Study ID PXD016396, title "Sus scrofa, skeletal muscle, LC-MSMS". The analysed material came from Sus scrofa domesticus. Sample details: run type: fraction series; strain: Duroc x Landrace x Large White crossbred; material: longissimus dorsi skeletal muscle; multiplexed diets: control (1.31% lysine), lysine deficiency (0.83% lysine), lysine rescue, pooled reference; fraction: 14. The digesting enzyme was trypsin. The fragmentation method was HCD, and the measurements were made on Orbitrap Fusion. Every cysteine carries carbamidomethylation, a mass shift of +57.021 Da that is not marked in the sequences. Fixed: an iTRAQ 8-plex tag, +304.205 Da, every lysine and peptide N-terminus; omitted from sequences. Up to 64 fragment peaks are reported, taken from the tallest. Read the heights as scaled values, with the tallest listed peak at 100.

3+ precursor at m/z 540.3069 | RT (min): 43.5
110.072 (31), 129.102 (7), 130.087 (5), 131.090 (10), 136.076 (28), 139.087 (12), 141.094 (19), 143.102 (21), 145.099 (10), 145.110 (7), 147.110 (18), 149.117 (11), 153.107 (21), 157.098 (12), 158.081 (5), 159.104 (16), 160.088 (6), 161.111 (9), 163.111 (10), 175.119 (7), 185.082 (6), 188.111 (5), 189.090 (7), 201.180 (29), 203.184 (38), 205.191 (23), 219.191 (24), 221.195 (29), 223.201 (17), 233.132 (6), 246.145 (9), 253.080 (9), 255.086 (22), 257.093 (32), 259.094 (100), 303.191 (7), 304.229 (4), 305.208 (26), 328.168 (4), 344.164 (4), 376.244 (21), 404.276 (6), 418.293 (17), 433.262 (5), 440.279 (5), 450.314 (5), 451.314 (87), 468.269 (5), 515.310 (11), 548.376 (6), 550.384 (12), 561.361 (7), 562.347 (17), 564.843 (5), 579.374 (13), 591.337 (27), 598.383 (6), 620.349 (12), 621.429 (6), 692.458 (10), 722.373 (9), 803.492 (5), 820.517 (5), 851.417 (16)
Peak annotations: y1 +K (451.314); y2 +V (550.384); y3 +A (621.429); b1 +A (376.244); b3 +TN (591.337); b4 +M (722.373); b5 +E (851.417); whole tag (305.208)
Peptide: ATNMEFAVK (near certain)
Formula: C58[13C]14H119N17[15N]2O20S; Monoisotopic mass: 1617.9010 Da; Precursor mass error: -1.3 ppm; Order not shown by the fragments: T2-N3